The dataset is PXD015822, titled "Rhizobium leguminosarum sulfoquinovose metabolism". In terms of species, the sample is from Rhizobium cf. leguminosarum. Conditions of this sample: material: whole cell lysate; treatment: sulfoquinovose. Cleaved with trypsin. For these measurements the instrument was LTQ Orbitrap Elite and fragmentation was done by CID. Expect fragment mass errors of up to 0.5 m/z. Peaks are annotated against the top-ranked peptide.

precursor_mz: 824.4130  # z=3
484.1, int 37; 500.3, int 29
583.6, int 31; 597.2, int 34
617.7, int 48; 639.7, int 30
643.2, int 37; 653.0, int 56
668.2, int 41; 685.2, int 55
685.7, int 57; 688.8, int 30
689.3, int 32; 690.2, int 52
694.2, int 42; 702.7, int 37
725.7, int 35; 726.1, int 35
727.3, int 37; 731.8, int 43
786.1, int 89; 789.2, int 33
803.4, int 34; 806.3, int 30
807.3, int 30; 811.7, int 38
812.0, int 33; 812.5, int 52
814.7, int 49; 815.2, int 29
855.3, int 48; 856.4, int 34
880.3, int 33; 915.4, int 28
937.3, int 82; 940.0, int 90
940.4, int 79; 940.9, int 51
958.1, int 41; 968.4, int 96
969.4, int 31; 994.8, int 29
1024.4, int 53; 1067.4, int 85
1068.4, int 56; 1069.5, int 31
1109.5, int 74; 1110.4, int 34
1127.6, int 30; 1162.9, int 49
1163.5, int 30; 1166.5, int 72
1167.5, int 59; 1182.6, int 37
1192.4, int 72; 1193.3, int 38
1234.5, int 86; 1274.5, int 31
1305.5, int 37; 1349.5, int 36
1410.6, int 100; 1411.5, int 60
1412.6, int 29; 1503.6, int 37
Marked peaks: y8+ at 968.4 | y9+ at 1067.4 | y10+ at 1166.5 | b12+ at 1192.4 | y10+ 13C at 1167.5 | y9+ 13C at 1068.4 | b6+ at 690.2 | b22++ at 1162.9 | y7+ at 855.3 | b12+ 13C at 1193.3 | b13+ at 1305.5 | y4+ at 484.1 | b14++ at 702.7 | b15+ at 1503.6 | y6+ at 726.1 | y5+ at 597.2 | y7+ 13C at 856.4 | y8+ 13C at 969.4 | b21++ at 1127.6 | b19++ at 994.8
Suggested sequence: DRDGFVMGEGAGIVVLEELEHAK (0.99)
Modified residues: none | Bonds covered: 11 of 22 | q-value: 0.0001 | Measured neutral mass: 2470.217 Da | Order not fixed by the main ion series: D1-V6, M7-G12, E20-H21